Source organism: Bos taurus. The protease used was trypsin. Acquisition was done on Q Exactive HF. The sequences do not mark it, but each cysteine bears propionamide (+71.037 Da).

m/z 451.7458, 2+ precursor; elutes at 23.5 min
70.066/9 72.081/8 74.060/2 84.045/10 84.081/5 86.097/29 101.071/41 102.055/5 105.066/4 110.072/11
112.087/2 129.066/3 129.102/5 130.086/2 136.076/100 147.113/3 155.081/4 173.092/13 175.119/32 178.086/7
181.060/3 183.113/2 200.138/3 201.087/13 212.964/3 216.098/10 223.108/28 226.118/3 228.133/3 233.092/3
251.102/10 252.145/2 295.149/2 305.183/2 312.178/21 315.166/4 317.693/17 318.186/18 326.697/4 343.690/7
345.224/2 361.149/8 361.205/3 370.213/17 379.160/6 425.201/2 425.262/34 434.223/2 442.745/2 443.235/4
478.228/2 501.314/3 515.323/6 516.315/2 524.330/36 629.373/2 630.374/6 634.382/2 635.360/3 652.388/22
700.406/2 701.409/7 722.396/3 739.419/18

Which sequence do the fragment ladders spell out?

The precursor sits at m/z 451.7458 with charge 2+, so the neutral mass is 901.477 Da.

The y series is read from the C-terminus and starts from water plus a proton (19.018):
y1 175.119: +156.101 = R
y2 312.178: +137.059 = H
y3 425.262: +113.084 = L/I
y4 524.330: +99.068 = V
y5 652.388: +128.058 = Q
y6 739.419: +87.031 = S
From the last y ion up to MH+: 163.07 = Y

b series | from N-terminus | start H+ (1.007):
b2 251.102: +250.095 = a gap (could be S + Y, in either order)
b3 379.160: +128.058 = Q
b4 478.228: +99.068 = V
Remainder from the last b ion to MH+ minus water: 406.25 = an open gap

The matching peptide is YSQVIHR; 901.477 Da is its calculated mass. The ladders do not distinguish L from I.

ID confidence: almost certain, 99%
Marked peaks: y1 175.119, y2 312.178, y3 425.262, y4 524.330, y5 652.388, y5²⁺ 326.697, y6 739.419, y6²⁺ 370.213, b2 251.102, b3 379.160, b4 478.228, y2-NH3 295.149, y5-NH3 635.360, y5-NH3²⁺ 318.186, y6-NH3 722.396, y6-H2O²⁺ 361.205, b2-H2O 233.092, b3-H2O 361.149, a2 223.108, precursor-NH3²⁺ 443.235, int(QV-CO) 200.138, int(SQ) 216.098, int(QV) 228.133, int(SQV) 315.166, Imm-V 72.081, Imm-Q-NH3 84.045, Imm-L/I 86.097, Imm-Q 101.071, Imm-H 110.072, Imm-R-NH3 112.087, Imm-Y 136.076